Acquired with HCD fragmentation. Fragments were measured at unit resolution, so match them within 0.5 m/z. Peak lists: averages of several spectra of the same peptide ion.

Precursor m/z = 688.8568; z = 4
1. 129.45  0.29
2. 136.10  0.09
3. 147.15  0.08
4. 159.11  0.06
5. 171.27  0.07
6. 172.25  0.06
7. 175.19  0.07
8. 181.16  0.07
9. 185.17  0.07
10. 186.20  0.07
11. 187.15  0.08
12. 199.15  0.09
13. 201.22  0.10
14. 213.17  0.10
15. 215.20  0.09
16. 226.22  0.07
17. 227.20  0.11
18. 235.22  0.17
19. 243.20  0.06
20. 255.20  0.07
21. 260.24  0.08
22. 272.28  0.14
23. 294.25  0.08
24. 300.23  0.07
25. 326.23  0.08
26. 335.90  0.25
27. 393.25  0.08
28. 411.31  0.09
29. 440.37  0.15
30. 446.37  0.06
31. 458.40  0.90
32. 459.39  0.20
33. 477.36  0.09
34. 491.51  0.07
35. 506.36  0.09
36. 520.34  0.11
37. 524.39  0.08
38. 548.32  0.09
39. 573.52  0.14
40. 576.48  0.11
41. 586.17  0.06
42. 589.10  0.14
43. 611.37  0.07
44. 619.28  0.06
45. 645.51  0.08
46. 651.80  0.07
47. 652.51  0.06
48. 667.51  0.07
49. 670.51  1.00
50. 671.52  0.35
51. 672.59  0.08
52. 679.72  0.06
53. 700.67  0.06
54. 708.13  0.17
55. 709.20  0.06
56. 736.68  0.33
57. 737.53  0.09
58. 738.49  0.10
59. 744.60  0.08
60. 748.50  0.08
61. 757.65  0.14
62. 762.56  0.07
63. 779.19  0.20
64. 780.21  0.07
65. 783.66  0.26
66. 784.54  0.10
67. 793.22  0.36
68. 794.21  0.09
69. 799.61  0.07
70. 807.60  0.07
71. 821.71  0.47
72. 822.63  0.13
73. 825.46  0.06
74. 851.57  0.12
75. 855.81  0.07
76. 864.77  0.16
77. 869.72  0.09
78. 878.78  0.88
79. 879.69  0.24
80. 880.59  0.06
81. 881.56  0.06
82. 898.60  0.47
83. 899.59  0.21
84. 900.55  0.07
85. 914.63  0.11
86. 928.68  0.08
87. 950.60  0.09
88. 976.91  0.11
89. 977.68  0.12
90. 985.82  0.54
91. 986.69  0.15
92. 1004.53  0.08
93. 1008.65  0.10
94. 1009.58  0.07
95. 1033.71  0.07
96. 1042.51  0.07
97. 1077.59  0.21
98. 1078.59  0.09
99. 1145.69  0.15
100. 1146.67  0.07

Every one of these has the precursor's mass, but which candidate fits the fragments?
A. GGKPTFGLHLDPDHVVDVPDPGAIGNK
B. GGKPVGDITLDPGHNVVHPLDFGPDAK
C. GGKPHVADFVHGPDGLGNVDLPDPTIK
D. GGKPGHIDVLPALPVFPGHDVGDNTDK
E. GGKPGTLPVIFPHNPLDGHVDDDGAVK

GGKPHVADFVHGPDGLGNVDLPDPTIK, labeled C.

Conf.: high, 99%
Peak annotations: 147.15 = y1, 260.24 = y2, 458.40 = y4, 670.51 = y6, 335.90 = y6²⁺, 783.66 = y7, 898.60 = y8, 243.20 = b3, 477.36 = b5, 576.48 = b6, 762.56 = b8, 1008.65 = b10, 1145.69 = b11, 708.13 = b14²⁺, 736.68 = b15²⁺, 793.22 = b16²⁺, 821.71 = b17²⁺, 878.78 = b18²⁺, 985.82 = b20²⁺, 440.37 = y4-H2O, 652.51 = y6-H2O, 226.22 = b3-NH3, 215.20 = a3, 573.52 = y5 or b11²⁺, 869.72 = b18-H2O²⁺ or b26³⁺, 671.52 = y6+i, 784.54 = y7+i, 899.59 = y8+i, 1009.58 = b10+i, 1146.67 = b11+i